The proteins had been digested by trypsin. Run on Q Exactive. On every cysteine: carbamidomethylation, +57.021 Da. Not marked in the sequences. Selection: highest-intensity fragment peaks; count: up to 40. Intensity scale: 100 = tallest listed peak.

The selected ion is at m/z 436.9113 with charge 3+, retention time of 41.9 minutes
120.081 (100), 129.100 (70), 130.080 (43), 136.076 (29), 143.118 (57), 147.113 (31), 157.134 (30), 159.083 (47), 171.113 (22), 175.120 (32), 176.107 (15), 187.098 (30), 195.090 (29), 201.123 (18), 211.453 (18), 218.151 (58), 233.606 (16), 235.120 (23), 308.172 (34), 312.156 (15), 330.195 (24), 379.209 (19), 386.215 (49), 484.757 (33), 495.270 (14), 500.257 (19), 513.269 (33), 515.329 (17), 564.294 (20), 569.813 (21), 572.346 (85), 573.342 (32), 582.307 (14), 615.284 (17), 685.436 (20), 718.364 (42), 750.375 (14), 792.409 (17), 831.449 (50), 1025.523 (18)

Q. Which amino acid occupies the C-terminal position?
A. K, that is, lysine.

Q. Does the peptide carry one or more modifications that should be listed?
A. No modifications to list.

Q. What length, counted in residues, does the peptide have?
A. The peptide is 12 residues long.

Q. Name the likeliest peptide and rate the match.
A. VALGHIEELEAK - confident

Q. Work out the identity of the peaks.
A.
y1 147.11
y2 218.15
y6 718.36
y7 831.45
y8^2 484.76
y9 1025.52
y9^2 513.27
y10^2 569.81
b2 171.11
y2-NH3 201.12
a2 143.12
internal-LGH 308.17
internal-ALGH 379.21

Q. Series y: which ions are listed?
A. y1, y2, y6, y7, y8, y9 and y10.

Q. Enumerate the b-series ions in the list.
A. b2.

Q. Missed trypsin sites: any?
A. Count: 0.

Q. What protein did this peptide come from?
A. Transcriptional regulator, MerR family (BruAb1_0216, Q57FF9), residues 83 to 94.